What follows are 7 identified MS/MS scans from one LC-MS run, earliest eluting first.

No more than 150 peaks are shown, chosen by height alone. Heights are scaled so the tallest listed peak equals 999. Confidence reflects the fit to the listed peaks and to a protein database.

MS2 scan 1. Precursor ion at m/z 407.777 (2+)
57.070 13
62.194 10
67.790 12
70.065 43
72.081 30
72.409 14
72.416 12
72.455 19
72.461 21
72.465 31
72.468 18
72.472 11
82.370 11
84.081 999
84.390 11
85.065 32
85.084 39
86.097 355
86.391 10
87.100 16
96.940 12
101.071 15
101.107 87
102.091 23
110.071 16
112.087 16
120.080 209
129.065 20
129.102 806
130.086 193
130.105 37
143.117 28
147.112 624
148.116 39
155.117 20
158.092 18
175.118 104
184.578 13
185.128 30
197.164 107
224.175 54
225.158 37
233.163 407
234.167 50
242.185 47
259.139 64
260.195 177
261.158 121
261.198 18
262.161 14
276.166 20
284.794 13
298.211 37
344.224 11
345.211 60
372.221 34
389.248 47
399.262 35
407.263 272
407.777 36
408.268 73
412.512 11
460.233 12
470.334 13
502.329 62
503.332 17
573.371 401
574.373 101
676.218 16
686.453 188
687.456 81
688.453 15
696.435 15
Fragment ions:
* 175.118 = y1 +R
* 276.166 = y2 +T
* 389.248 = y3 +L
* 502.329 = y4 +L
* 573.371 = y5 +A
* 686.453 = y6 +L
* 242.185 = b2 +KL
* 158.092 = y1-NH3
* 259.139 = y2-NH3
* 372.221 = y3-NH3
* 224.175 = b2-H2O
* 225.158 = b2-NH3
* 101.107 = a1
* 399.262 = p-NH3++
* 407.777 = p++
* 298.211 = int LAL
* 84.081 = imm. K-NH3
* 86.097 = imm. L/I
* 112.087 = imm. R-NH3
* 85.084 = imm. K-NH3 13C
* 87.100 = imm. L/I 13C
* 503.332 = y4 13C
* 574.373 = y5 13C
* 687.456 = y6 13C
* 688.453 = y6 13C2
ID: KLALLTR
Conf.: 99%
Close rivals: none in contention
Order not fixed by the main ion series: none

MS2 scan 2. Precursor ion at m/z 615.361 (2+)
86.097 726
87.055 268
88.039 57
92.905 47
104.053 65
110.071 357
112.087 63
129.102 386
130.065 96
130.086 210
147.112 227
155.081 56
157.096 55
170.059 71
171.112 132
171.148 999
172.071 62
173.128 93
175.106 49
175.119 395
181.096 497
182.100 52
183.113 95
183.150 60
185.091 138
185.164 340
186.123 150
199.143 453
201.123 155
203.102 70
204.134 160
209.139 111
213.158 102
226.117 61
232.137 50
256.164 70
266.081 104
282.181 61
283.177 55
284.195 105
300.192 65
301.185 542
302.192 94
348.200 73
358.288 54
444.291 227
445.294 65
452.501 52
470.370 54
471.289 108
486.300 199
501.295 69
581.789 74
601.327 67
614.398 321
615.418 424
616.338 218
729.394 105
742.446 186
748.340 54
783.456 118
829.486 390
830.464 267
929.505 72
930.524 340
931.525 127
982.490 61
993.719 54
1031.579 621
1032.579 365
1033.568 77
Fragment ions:
* 175.119 = y1 +R
* 444.291 = y4 +GLV
* 742.446 = y7 +QGI
* 829.486 = y8 +S
* 930.524 = y9 +T
* 1031.579 = y10 +T
* 199.143 = b2 +VV
* 300.192 = b3 +T
* 282.181 = b3-H2O
* 171.148 = a2
* 284.195 = int IGL
* 86.097 = imm. L/I
* 112.087 = imm. R-NH3
* 445.294 = y4 13C
* 931.525 = y9 13C
* 1032.579 = y10 13C
ID: VVTTSQGIGLVR
Conf.: 99%
Close rivals: none in contention
Order not fixed by the main ion series: Q6-I8, G9-V11

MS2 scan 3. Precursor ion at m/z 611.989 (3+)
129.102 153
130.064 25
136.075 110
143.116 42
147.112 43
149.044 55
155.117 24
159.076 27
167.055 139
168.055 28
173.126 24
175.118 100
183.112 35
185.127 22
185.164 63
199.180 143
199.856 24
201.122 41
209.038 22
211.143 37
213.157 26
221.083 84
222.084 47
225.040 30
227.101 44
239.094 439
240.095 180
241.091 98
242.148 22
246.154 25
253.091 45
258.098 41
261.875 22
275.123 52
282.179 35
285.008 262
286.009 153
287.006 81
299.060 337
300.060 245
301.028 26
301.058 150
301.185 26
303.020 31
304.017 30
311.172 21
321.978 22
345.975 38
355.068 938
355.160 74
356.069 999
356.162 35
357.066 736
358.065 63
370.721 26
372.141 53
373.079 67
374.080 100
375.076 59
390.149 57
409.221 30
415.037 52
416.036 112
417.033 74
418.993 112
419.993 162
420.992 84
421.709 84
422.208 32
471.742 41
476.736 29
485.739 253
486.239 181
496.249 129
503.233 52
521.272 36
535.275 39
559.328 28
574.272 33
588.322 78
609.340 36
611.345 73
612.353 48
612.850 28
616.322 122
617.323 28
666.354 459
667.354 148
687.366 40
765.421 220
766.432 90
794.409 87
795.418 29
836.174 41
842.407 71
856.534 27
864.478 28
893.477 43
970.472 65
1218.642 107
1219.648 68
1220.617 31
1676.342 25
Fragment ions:
* 175.118 = y1 +R
* 409.221 = y3 +SF
* 496.249 = y4 +S
* 609.340 = y5 +I
* 666.354 = y6 +G
* 765.421 = y7 +V
* 864.478 = y8 +V
* 1218.642 = y11 +PEQ
* 616.322 = b5
* 842.407 = b7 +PE
* 421.709 = b7++
* 970.472 = b8 +Q
* 485.739 = b8++
* 535.275 = b9++ +V
* 476.736 = b8-H2O++
* 199.180 = a2
* 588.322 = a5
* 355.160 = int PEQ
* 390.149 = int DHH
* 503.233 = int LDHH
* 356.162 = int PEQ 13C
* 422.208 = b7++ 13C
* 486.239 = b8++ 13C
* 617.323 = b5 13C
* 667.354 = y6 13C
* 766.432 = y7 13C
* 1219.648 = y11 13C
ID: LLDHHPEQVVGISSFR
Conf.: 99%
Close rivals: none in contention
Order not fixed by the main ion series: L1-H5, P6-E7, S14-F15

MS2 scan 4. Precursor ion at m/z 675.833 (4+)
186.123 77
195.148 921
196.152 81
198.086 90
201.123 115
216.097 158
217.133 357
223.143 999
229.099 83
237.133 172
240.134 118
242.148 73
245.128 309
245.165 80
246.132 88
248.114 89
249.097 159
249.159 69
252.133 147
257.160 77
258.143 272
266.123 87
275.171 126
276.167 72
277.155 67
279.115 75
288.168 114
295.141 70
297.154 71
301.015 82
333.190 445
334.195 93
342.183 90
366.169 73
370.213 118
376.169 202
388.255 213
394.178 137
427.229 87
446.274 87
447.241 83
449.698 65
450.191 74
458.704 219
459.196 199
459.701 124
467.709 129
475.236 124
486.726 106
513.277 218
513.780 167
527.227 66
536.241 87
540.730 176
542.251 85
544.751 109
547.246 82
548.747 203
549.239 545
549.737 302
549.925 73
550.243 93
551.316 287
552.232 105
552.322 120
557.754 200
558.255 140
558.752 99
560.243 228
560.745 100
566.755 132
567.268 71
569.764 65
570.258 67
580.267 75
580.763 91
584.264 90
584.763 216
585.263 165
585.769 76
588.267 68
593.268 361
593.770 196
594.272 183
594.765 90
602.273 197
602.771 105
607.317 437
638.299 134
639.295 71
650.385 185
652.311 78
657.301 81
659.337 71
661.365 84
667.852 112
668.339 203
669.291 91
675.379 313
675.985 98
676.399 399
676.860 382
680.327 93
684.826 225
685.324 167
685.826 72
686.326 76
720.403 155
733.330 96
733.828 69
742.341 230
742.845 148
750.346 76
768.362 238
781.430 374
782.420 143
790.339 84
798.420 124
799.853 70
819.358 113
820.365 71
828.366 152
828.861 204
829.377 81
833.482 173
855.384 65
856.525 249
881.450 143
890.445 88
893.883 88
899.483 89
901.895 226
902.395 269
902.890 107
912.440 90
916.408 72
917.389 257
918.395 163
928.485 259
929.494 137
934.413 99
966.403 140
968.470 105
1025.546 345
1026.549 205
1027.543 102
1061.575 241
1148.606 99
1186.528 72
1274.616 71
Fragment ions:
* 275.171 = y2 +QK
* 388.255 = y3 +L
* 551.316 = y4 +Y
* 276.167 = y4++
* 650.385 = y5 +V
* 781.430 = y6 +M
* 928.485 = y7 +F
* 1025.546 = y8 +P
* 513.277 = y8++
* 266.123 = b2 +QH
* 394.178 = b3 +Q
* 733.330 = b6 +THT
* 934.413 = b8 +SN
* 467.709 = b8++
* 566.755 = b10++ +PT
* 602.273 = b11++ +A
* 680.327 = b13++ +VG
* 257.160 = y2-H2O
* 258.143 = y2-NH3
* 248.114 = b2-H2O
* 249.097 = b2-NH3
* 376.169 = b3-H2O
* 916.408 = b8-H2O
* 917.389 = b8-NH3
* 458.704 = b8-H2O++
* 459.196 = b8-NH3++
* 557.754 = b10-H2O++
* 1186.528 = b11-NH3
* 593.268 = b11-H2O++
* 750.346 = b15-H2O++
* 198.086 = int GTG-H2O
* 216.097 = int GTG
* 475.236 = int PFMV
* 638.299 = int PFMVY
* 459.701 = b8-NH3++ 13C
* 513.780 = y8++ 13C
* 552.322 = y4 13C
* 558.255 = b10-H2O++ 13C
* 558.752 = b10-H2O++ 13C2
* 593.770 = b11-H2O++ 13C
* 594.272 = b11-H2O++ 13C2
* 602.771 = b11++ 13C
* 918.395 = b8-NH3 13C
* 929.494 = y7 13C
* 1026.549 = y8 13C
* 1027.543 = y8 13C2
ID: QHQTHTSNPTAVGTGGTPFMVYLQK
Conf.: 99%
Close rivals: none in contention
Order not fixed by the main ion series: Q1-H2, T4-T6, S7-N8, P9-T10, V12-G13, T14-T17, Q24-K25

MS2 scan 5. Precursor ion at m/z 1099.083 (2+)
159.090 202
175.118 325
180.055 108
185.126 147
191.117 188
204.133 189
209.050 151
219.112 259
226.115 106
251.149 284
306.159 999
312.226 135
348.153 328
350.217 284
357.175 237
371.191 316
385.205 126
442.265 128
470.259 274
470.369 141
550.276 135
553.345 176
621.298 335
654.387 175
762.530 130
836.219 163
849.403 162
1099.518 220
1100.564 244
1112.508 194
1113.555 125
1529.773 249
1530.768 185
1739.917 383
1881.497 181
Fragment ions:
* 204.133 = y2 +GK
* 654.387 = y6
* 1529.773 = y14
* 185.126 = b2 +LA
* 371.191 = b4 +AD
* 470.259 = b5 +V
* 442.265 = a5
* 1530.768 = y14 13C
ID: LAADVVVGPYC[Carbamidomethyl]VIGEHVTIGK
Conf.: 90%
Close rivals: none in contention
Order not fixed by the main ion series: L1-A2, A3-D4, G8-E15, H16-I19, G20-K21

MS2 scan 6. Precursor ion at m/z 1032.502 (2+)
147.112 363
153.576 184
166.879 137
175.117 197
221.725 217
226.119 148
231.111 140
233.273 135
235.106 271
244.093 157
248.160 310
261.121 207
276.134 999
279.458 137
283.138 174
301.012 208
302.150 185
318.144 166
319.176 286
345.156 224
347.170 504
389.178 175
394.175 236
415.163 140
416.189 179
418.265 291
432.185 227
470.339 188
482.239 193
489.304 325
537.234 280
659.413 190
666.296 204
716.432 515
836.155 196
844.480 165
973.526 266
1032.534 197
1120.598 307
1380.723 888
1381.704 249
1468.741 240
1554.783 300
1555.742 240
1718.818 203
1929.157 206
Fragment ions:
* 147.112 = y1 +K
* 248.160 = y2 +T
* 418.265 = y4 +GI
* 489.304 = y5 +A
* 659.413 = y7 +GI
* 716.432 = y8 +G
* 844.480 = y9 +Q
* 973.526 = y10 +E
* 1120.598 = y11 +F
* 1380.723 = y13 +PY
* 1554.783 = y15 +SS
* 276.134 = b3 +AGF
* 347.170 = b4 +A
* 666.296 = b7-H2O
* 319.176 = a4
* 235.106 = int AY
* 261.121 = int PY
* 537.234 = int PYFE
ID: AGFAYSSPYFEQGGIAGITK
Conf.: 99%
Close rivals: none in contention
Order not fixed by the main ion series: A1-F3, P8-Y9, G14-I15, G17-I18

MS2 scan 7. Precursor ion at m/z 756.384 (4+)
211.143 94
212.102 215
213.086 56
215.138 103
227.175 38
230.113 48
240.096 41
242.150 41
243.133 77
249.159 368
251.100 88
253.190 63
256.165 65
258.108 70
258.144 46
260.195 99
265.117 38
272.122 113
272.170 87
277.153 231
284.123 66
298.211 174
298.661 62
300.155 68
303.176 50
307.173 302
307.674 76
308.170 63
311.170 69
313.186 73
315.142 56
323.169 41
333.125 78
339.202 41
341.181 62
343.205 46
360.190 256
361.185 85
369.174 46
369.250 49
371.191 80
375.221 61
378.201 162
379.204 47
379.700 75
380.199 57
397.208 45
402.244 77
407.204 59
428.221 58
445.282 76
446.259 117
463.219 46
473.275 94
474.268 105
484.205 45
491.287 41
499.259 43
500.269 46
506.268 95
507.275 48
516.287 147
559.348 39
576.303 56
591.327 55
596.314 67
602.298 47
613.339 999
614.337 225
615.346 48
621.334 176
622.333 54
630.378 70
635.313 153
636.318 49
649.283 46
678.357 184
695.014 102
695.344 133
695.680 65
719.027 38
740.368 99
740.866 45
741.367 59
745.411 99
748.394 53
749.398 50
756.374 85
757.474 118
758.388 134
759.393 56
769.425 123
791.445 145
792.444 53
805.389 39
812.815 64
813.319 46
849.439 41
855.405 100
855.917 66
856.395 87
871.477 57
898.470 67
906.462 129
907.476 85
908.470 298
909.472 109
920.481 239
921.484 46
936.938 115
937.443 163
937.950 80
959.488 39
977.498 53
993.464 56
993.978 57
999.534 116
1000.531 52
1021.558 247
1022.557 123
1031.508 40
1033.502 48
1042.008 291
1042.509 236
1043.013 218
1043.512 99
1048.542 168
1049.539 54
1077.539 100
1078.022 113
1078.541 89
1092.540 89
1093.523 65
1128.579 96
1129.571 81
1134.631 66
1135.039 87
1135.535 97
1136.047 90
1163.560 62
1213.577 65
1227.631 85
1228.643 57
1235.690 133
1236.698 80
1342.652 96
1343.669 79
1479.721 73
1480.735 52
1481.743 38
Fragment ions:
* 361.185 = y3 +ADR
* 474.268 = y4 +L
* 621.334 = y5 +F
* 311.170 = y5++
* 758.388 = y6 +H
* 379.700 = y6++
* 871.477 = y7 +L
* 999.534 = y9 +GA
* 500.269 = y9++
* 1128.579 = y10 +E
* 1227.631 = y11 +V
* 1342.652 = y12 +D
* 1479.721 = y13 +H
* 740.368 = y13++
* 855.405 = y15++ +TE
* 936.938 = y16++ +Y
* 1042.008 = y18++ +PL
* 695.014 = y18+++
* 1077.539 = y19++ +A
* 1135.039 = y20++ +D
* 298.211 = b3 +LAL
* 369.250 = b4 +A
* 371.191 = y6-NH3++
* 1033.502 = y18-NH3++
* 240.096 = int EGA-H2O
* 242.150 = int GAL
* 256.165 = int ALA
* 258.108 = int EGA
* 258.144 = int TGV
* 272.122 = int GVD
* 284.123 = int DAP
* 300.155 = int LAD
* 313.186 = int LAQ
* 360.190 = int LYT-H2O
* 378.201 = int LYT
* 397.208 = int DAPL
* 379.204 = int LYT 13C
* 380.199 = y6++ 13C
* 622.333 = y5 13C
* 695.344 = y18+++ 13C
* 695.680 = y18+++ 13C2
* 740.866 = y13++ 13C
* 741.367 = y13++ 13C2
* 759.393 = y6 13C
* 937.443 = y16++ 13C
* 937.950 = y16++ 13C2
* 1000.531 = y9 13C
* 1042.509 = y18++ 13C
* 1043.013 = y18++ 13C2
* 1043.512 = y18++ 13C3
* 1135.535 = y20++ 13C
* 1228.643 = y11 13C
* 1480.735 = y13 13C
* 1481.743 = y13 13C2
ID: LALAQTGVDAPLYTEHDVEGALHFLADR
Conf.: 99%
Close rivals: none in contention
Order not fixed by the main ion series: L1-L3, Q5-V8, P11-L12, T14-E15, G20-A21, A26-R28

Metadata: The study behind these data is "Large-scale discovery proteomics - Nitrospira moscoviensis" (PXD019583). Sample source (organism): Nitrospira moscoviensis. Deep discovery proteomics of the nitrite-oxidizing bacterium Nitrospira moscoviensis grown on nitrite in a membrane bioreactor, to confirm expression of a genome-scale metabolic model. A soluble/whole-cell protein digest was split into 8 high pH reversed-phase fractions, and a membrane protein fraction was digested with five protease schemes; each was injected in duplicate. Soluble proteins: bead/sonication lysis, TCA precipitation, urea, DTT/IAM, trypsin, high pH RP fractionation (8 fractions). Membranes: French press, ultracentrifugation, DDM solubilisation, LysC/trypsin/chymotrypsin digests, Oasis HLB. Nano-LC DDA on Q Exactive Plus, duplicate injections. Recorded for this sample: run type: fraction series; strain: M-1; genome: NZ_CP011801.1; material: cells; medium: NOB mineral salts medium with nitrite; setting: membrane bioreactor, steady state; extract: soluble protein fraction, high pH reversed-phase fractionated; fraction: high pH fraction 6. Digestion enzyme: trypsin.